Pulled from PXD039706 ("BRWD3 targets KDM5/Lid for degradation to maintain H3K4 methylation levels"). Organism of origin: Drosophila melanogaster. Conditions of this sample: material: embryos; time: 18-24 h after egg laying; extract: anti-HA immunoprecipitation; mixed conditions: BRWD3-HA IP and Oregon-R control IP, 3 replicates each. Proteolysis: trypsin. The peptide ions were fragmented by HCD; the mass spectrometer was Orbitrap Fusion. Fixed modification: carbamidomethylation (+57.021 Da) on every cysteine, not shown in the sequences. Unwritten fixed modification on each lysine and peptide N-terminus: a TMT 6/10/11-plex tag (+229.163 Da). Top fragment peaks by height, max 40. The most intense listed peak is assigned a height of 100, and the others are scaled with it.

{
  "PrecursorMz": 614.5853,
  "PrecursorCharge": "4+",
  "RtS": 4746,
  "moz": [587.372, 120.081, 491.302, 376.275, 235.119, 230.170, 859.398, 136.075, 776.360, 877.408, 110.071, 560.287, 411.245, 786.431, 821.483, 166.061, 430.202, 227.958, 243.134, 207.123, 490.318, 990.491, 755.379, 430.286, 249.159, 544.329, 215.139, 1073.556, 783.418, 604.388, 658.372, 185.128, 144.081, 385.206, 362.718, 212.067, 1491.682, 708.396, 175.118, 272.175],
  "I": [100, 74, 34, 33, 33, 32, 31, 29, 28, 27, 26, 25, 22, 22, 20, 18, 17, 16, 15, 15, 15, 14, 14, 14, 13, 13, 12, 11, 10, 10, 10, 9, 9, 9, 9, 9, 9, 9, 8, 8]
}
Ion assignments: 376.275 -> y1 +K, 490.318 -> y2 +N, 587.372 -> y3 +P, 362.718 -> y4^2 +H, 821.483 -> y5 +P, 411.245 -> y5^2, 560.287 -> b3 +QSD, 776.360 -> b5 +SE, 877.408 -> b6 +T, 990.491 -> b7 +L, 859.398 -> b6-18, 185.128 -> int. LA, 207.123 -> int. PH-28, 215.139 -> int. TL, 235.119 -> int. PH, 243.134 -> int. LE, 385.206 -> int. ELAA, 110.071 -> imm H, 120.081 -> imm F, 230.170 -> cleaved tag
Rank 1: QSDSETLLELAAFPHPNK, near certain
Monoisotopic mass: 2454.3160 Da | Mass error: -1.6 ppm | Explained intensity: 66% | Neutral mass: 2454.312 Da | Residues the ladder does not order: Q1-D3, S4-E5, L8-F13